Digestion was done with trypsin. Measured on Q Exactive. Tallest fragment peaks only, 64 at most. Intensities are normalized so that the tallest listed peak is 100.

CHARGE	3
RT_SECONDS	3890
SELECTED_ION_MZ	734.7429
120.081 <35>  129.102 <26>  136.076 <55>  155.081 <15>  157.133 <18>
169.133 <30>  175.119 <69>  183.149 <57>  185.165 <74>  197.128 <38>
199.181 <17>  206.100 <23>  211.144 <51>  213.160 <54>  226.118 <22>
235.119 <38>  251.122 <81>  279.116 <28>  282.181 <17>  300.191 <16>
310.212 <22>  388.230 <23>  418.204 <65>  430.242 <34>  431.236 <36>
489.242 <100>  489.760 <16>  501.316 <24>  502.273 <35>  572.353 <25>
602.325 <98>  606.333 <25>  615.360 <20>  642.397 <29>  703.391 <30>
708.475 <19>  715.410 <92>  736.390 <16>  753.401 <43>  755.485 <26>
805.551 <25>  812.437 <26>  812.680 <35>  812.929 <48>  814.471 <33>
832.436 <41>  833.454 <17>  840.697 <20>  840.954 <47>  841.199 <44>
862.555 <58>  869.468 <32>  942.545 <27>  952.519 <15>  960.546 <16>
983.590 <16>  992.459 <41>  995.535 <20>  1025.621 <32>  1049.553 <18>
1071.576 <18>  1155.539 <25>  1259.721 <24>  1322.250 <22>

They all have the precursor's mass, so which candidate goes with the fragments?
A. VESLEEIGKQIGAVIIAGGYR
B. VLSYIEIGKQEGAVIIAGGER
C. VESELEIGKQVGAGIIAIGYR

The peptide is VLSYIEIGKQEGAVIIAGGER (B). b and y ions matched: 1 for A, 11 for B and 2 for C.

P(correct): 99%
Peak annotations:
489.242: y5
602.325: y6
715.410: y7
185.165: a2
175.119: y1
418.204: y4
136.076: imm Y
213.160: b2
814.471: y8
942.545: y10
995.535: y19²⁺
1071.576: y11
282.181: b3-H2O
300.191: b3
Further peaks fit a co-eluting peptide: IHNVAAFPGAAYC[Carbamidomethyl]EMALAAAR (3+, m/z 735.36): y4 388.230, y5 501.316, y6 572.353, b6 606.333, y7 703.391, b7 753.401, y8 832.436, y9 992.459, b11 1049.553, y10 1155.539